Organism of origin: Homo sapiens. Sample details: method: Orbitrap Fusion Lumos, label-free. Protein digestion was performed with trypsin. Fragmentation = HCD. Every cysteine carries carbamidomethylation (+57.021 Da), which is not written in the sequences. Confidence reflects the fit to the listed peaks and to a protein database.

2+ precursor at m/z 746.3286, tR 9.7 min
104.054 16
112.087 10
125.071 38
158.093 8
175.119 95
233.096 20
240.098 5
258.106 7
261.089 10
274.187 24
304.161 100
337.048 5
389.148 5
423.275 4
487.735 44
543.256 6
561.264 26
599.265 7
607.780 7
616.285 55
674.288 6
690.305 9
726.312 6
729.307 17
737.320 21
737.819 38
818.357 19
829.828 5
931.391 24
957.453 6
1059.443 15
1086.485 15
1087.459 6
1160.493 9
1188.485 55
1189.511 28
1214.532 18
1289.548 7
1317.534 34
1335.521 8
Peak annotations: 175.119 is y1, 304.161 is y2, 561.264 is y4, 690.305 is y5, 818.357 is y6, 487.735 is y7++, 616.285 is y9++, 261.089 is b2, 389.148 is b3, 674.288 is b5, 931.391 is b7, 1059.443 is b8, 1188.485 is b9, 1317.534 is b10, 158.093 is y1-NH3, 543.256 is y4-H2O, 1086.485 is y8-NH3, 1214.532 is y9-NH3, 233.096 is a2, 1160.493 is a9, 737.320 is precursor-H2O++, 737.819 is precursor-NH3++, 240.098 is internal EQ-H2O, 258.106 is internal EQ, 104.054 is imm(M), 112.087 is imm(R-NH3)
First choice: MEQERQEQEER (0.99)
Modifications: none
Formula: C57H94N20O25S
Monoisotopic mass: 1490.6420 Da
Error: +0.5 ppm
Matched intensity: 80%
Cleavages seen: 9 of 10
Protein match: Drebrin (DBN1, Q16643)
Position in protein: 211-221
Precursor neutral mass: 1490.643 Da
Order not fixed by the main ion series: M1-E2